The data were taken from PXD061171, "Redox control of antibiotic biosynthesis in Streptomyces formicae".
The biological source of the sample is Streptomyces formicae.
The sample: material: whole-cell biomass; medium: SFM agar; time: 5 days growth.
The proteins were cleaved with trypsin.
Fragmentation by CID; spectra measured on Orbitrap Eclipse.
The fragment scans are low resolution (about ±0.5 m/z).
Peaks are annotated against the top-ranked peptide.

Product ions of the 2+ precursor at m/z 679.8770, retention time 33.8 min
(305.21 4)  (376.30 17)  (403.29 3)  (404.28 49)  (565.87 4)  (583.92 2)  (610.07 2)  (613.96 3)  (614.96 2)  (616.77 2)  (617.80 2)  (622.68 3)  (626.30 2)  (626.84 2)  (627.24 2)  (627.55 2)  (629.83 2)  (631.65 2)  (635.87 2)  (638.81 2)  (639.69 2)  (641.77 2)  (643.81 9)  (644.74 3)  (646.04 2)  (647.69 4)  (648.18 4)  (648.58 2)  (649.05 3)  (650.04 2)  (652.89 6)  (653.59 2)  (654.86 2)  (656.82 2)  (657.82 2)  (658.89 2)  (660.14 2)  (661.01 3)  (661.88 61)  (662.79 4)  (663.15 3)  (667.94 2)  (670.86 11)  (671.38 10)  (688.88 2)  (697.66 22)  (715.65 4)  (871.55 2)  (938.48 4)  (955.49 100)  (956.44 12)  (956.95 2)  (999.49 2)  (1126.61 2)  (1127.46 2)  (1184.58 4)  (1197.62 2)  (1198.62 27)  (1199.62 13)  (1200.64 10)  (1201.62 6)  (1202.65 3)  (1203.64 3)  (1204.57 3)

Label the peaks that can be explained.
y9 955.49, b1 +[+304.2071]-V 404.28, b6 871.55, b7 +Q 999.49, b9 +GQ 1184.58, y9-NH3 938.48, a1 376.30, parent-H2O++ 670.86, y9 13C 956.44

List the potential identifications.
[+304.2071]-VPANGQQGQR [fairly high, 95%]

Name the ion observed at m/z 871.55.
The peak at m/z 871.55 is b6: the first 6 residues (VPANGQ), charge 1+.

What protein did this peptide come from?
Uncharacterized protein (KY5_6406c, A0A291QIV9), residues 81 to 90.

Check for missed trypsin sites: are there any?
No site was missed.